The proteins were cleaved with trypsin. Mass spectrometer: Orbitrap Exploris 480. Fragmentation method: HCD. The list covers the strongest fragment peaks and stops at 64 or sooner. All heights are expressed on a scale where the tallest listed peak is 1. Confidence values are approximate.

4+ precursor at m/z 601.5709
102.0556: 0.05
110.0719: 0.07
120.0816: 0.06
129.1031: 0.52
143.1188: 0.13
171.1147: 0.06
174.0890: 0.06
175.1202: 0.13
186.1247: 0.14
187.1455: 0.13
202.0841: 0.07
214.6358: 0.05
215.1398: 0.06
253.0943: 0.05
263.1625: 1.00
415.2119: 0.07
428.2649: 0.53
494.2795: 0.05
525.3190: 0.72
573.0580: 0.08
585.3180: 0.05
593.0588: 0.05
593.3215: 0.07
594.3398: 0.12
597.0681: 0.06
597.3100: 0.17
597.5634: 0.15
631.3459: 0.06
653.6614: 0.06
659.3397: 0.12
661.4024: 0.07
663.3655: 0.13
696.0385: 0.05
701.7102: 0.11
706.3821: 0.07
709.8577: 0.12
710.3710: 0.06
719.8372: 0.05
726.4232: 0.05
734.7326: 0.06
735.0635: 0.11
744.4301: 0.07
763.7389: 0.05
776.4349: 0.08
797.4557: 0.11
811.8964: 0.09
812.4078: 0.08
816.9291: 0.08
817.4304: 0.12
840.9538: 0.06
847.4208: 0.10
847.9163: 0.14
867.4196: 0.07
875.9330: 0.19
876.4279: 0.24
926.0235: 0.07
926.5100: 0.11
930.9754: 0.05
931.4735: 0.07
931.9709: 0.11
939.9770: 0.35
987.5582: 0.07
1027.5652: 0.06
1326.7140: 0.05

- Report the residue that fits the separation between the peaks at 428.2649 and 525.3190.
  A residue mass of 97.0528, that of proline (P), matches the observed gap of 97.0541.

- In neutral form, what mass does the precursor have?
  Mass (neutral) 2402.254 Da, computed as (m/z − 1.00728) × 4.

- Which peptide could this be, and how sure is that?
    NSVDHGIETEAERIAAGKPPVGR, 0.99

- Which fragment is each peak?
  - immonium E, 102.06
- immonium H, 110.07
- internal GI-CO, 143.12
- internal GI, 171.11
- a2, 174.09
- y1, 175.12
- internal GK, 186.12
- b2, 202.08
- y4²⁺, 214.64
- internal DH, 253.09
- y5²⁺, 263.16
- y4, 428.26
- y5, 525.32
- y22⁴⁺, 573.06
- precursor-H2O⁴⁺, 597.07
- precursor-NH3⁴⁺, 597.31
- precursor-NH3⁴⁺ iso1, 597.56
- b19³⁺, 659.34
- y19³⁺, 663.37
- y20³⁺, 701.71
- b13²⁺, 719.84
- y21³⁺, 734.73
- y21³⁺ iso1, 735.06
- y22³⁺, 763.74
- y15²⁺, 776.43
- b15²⁺, 811.90
- y16²⁺, 840.95
- b16²⁺, 847.42
- b16²⁺ iso1, 847.92
- b17-NH3²⁺, 867.42
- b17²⁺, 875.93
- b17²⁺ iso1, 876.43
- y18²⁺, 926.02
- b18-H2O²⁺, 930.98
- b18-H2O²⁺ iso1, 931.47
- b18-H2O²⁺ iso2, 931.97
- b18²⁺, 939.98